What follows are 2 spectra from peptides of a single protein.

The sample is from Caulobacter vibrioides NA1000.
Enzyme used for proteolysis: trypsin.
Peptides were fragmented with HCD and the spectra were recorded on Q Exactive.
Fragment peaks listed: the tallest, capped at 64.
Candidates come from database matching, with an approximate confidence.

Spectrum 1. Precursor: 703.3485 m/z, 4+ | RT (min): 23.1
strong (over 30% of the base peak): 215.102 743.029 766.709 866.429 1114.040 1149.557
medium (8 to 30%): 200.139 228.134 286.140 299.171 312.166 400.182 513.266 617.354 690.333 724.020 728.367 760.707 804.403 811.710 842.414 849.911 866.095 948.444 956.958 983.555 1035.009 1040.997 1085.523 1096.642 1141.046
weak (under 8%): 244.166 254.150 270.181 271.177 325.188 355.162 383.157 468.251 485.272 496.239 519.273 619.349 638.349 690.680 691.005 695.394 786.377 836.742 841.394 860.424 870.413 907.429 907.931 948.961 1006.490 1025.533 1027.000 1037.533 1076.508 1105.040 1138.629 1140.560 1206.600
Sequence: DVANIAGTGVVDQDFRDRNELSYGAK (very strong, 99%)
Fragment annotation: 200.139 (y2-H2O) | 215.102 (b2) | 228.134 (internal NI) | 286.140 (b3) | 299.171 (internal ANI) | 383.157 (b4-NH3) | 400.182 (b4) | 485.272 (a5) | 496.239 (b5-NH3) | 513.266 (b5) | 519.273 (y9^2+) | 638.349 (y6) | 690.333 (y18^3+) | 724.020 (y19^3+) | 728.367 (y12^2+) | 743.029 (y20^3+) | 766.709 (y21^3+) | 804.403 (y22^3+) | 841.394 (y14-NH3^2+) | 842.414 (y23^3+) | 849.911 (y14^2+) | 866.095 (y24^3+) | 866.429 (y24^3+ iso1) | 907.429 (y15^2+) | 907.931 (y15^2+ iso1) | 948.444 (y16-NH3^2+) | 956.958 (y16^2+) | 1006.490 (y17^2+) | 1035.009 (y18^2+) | 1037.533 (y9) | 1085.523 (y19^2+) | 1105.040 (y20-H2O^2+) | 1114.040 (y20^2+) | 1140.560 (y21-H2O^2+) | 1141.046 (y21-NH3^2+) | 1149.557 (y21^2+)

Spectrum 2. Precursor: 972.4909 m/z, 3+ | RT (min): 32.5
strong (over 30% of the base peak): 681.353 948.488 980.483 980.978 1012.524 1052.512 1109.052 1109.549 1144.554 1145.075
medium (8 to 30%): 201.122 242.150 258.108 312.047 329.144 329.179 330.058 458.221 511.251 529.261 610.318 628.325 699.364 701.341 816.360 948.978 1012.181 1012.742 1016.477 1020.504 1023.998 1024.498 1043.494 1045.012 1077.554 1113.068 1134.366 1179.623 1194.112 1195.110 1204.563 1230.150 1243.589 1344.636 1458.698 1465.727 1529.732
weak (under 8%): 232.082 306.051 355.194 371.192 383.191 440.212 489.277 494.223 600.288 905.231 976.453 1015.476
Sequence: SIQEAVALGSPGYIANTVGASIDHELM[+15.9949]R (very strong, 99%)
Fragment annotation: 201.122 (b2) | 242.150 (internal IQ) | 258.108 (internal QE) | 329.144 (internal QEA) | 329.179 (b3) | 355.194 (internal LGSP) | 371.192 (internal IQE) | 440.212 (b4-H2O) | 458.221 (b4) | 511.251 (b5-H2O) | 529.261 (b5) | 610.318 (b6-H2O) | 628.325 (b6) | 681.353 (b7-H2O) | 699.364 (b7) | 701.341 (y5) | 816.360 (y6) | 980.483 (y18^2+) | 980.978 (y18^2+ iso1) | 1015.476 (y19-NH3^2+) | 1016.477 (y8) | 1020.504 (y20-CH4SO^2+) | 1023.998 (y19^2+) | 1024.498 (y19^2+ iso1) | 1043.494 (y20-H2O^2+) | 1052.512 (y20^2+) | 1109.052 (y21^2+) | 1109.549 (y21^2+ iso1) | 1144.554 (y10) | 1194.112 (y23^2+) | 1243.589 (y11) | 1344.636 (y12) | 1458.698 (y13) | 1465.727 (y14-CH4SO) | 1529.732 (y14)

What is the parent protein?
Beta-barrel porin type 2 (CCNA_00162, A0A0H3C3X1).

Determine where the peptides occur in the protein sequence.
DVANIAGTGVVDQDFRDRNELSYGAK (199-224), SIQEAVALGSPGYIANTVGASIDHELMR (321-348).

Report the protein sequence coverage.
That is 54 of 422 residues, so 13%.